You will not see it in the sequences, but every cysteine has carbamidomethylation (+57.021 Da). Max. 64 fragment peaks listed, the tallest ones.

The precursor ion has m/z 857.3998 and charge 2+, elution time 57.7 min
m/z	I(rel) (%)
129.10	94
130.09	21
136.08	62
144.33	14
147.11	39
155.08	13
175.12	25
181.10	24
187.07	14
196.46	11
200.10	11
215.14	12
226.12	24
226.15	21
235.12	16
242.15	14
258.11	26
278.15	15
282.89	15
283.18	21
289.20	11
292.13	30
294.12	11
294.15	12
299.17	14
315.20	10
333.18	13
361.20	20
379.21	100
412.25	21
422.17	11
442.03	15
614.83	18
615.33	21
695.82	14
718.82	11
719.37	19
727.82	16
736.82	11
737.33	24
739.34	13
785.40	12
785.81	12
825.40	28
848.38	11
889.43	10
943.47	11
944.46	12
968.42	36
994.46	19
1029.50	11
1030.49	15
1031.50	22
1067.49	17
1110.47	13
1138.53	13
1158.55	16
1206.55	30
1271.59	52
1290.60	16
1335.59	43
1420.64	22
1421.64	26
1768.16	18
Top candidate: LQHPQAEM(ox)IEQDMK
Certainty: fair, 65%
Also possible: LQHPQAEMIEQDM(ox)K, speculative, 25%
The doubt is over which residue is modified.
From protein: Periplakin (PPL, A0A671V0I1)
Residues: 91-104
What each peak is for the first candidate: 129.10 y1-H2O, 130.09 y1-NH3, 147.11 y1, 242.15 b2, 278.15 y2, 361.20 b3-H2O, 379.21 b3, 718.82 b12^2+, 727.82 y12-H2O^2+, 736.82 y12^2+, 825.40 p-CH4SO^2+, 848.38 p-H2O^2+, 1110.47 y9, 1271.59 y11-CH4SO, 1335.59 y11

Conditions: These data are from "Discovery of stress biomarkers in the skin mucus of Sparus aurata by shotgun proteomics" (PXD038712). The sample originates from Sparus aurata. Experimental condition: material: skin mucus; treatment: hypoxia. The sample was digested using trypsin. Acquisition instrument: Q Exactive.